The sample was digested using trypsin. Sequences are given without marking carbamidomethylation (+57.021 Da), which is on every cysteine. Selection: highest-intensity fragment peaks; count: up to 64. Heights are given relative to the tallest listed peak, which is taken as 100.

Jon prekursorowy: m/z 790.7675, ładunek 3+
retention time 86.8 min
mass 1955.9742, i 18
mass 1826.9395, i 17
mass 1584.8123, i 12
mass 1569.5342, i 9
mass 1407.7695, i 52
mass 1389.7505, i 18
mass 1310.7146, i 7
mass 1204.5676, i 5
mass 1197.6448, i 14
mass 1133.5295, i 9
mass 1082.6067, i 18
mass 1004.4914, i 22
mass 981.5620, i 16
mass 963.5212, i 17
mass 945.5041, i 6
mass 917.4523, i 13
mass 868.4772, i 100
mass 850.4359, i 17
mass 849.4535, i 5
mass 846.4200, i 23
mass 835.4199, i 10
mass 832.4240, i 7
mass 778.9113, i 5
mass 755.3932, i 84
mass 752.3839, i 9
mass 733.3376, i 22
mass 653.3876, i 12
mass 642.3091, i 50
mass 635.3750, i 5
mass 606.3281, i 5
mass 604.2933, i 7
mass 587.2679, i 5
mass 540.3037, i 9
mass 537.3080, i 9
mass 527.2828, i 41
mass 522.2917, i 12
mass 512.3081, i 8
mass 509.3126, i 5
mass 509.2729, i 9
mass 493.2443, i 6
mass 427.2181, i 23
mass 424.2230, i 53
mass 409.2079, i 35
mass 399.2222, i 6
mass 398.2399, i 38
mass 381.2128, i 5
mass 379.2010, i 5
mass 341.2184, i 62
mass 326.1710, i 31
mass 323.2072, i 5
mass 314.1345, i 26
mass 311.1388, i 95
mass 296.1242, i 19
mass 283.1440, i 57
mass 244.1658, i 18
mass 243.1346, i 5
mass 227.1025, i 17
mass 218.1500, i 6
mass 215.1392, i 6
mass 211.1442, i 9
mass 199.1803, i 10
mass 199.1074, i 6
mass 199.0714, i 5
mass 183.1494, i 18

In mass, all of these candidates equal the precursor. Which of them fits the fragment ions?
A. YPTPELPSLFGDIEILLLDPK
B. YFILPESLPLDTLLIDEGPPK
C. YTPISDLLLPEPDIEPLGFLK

Option B, YFILPESLPLDTLLIDEGPPK. Count the b and y ions that match: 1 for A, 17 for B and 0 for C.

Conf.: 0.99
Annotated peaks: 183.1494 LP-CO internal, 199.1074 PE-CO internal, 211.1442 LP internal, 215.1392 TL internal, 227.1025 PE internal, 244.1658 y2, 283.1440 a2, 296.1242 PES-H2O internal, 311.1388 b2, 314.1345 PES internal, 323.2072 y3-H2O, 326.1710 PLD internal, 341.2184 y3, 381.2128 y4-NH3, 398.2399 y4, 424.2230 b3, 427.2181 LPES internal, 509.2729 y5-H2O, 509.3126 a4, 527.2828 y5, 537.3080 b4, 540.3037 PLDTL internal, 642.3091 y6, 653.3876 PLDTLL internal, 755.3932 y7, 832.4240 b7-H2O, 850.4359 b7, 868.4772 y8, 945.5041 b8-H2O, 963.5212 b8, 981.5620 y9, 1082.6067 y10, 1197.6448 y11, 1310.7146 y12, 1407.7695 y13